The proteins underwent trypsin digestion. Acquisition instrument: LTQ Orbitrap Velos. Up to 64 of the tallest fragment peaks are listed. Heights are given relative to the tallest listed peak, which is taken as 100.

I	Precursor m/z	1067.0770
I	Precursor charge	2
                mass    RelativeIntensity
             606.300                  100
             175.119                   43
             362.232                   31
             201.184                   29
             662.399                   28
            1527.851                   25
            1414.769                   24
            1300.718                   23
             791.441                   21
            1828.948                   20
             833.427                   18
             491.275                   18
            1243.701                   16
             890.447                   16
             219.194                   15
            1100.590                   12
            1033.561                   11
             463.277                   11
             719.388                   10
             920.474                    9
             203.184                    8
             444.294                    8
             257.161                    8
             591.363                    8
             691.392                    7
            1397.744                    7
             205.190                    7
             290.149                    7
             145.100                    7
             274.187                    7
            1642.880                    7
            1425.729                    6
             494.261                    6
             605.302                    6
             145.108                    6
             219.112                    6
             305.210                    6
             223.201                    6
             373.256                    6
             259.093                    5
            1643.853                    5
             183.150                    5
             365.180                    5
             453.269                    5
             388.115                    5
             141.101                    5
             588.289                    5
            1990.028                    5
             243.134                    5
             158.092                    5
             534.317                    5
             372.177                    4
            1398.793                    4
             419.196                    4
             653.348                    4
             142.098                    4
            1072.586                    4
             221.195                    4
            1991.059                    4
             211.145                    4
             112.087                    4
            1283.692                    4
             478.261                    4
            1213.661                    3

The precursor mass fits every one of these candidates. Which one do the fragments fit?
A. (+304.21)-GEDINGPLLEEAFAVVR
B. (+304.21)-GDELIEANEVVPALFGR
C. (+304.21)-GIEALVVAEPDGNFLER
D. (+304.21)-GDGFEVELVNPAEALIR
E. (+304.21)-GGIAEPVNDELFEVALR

A

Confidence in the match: 99%
Labelled peaks: 175.119: y1; 274.187: y2; 373.256: y3; 444.294: y4; 591.363: y5; 662.399: y6; 791.441: y7; 920.474: y8; 1033.561: y9; 1243.701: y11; 1300.718: y12; 1414.769: y13; 1527.851: y14; 1642.880: y15; 362.232: b1; 491.275: b2; 606.300: b3; 719.388: b4; 833.427: b5; 890.447: b6; 1100.590: b8; 1213.661: b9; 158.092: y1-NH3; 257.161: y2-NH3; 1283.692: y12-NH3; 1397.744: y13-NH3; 588.289: b3-H2O; 463.277: a2; 691.392: a4; 1072.586: a8; 183.150: PL-CO internal; 211.145: PL internal; 219.112: AF internal; 243.134: LE internal; 259.093: EE internal; 290.149: AFA internal; 372.177: LEE internal; 453.269: PLLE internal; 653.348: PLLEEA internal; 112.087: imm. R-NH3; 305.210: cleaved tag